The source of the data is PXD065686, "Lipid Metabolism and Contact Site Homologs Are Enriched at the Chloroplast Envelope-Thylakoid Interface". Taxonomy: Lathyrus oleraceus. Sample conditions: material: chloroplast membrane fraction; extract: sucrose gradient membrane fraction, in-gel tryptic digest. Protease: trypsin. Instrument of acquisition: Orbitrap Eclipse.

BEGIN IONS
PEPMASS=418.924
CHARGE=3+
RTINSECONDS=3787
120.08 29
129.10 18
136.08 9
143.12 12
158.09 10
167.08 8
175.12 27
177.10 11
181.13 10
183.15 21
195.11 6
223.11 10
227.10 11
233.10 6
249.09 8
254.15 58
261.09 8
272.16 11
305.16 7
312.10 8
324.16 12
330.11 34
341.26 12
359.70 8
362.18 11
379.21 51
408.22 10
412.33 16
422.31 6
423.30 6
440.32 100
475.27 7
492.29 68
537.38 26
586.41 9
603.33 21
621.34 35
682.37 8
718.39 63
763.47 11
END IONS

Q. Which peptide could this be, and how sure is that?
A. KVIVPPELGFR
Assignment confidence: very strong, 99%
Also possible: none

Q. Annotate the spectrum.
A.
440.32  b4
492.29  y4
718.39  y6
379.21  y3
621.34  y5
120.08  imm(F)
175.12  y1
537.38  b5
603.33  y5-H2O
412.33  a4
341.26  b3
324.16  internal PPE
763.47  b7
362.18  y3-NH3
227.10  internal PE
158.09  y1-NH3
408.22  y7^2
359.70  y6^2
475.27  y4-NH3
305.16  y2-NH3
423.30  b4-NH3
195.11  internal PP
422.31  b4-H2O

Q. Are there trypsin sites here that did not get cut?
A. Missed after K1; count 1.

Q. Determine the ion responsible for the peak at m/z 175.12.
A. The peak at m/z 175.12 belongs to y1, i.e. the last residue (R), charge 1+.

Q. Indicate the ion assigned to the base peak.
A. The signal at m/z 440.32 is annotated b4: the first 4 residues (KVIV), charge 1+.

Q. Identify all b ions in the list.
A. b3, b4, b5 and b7.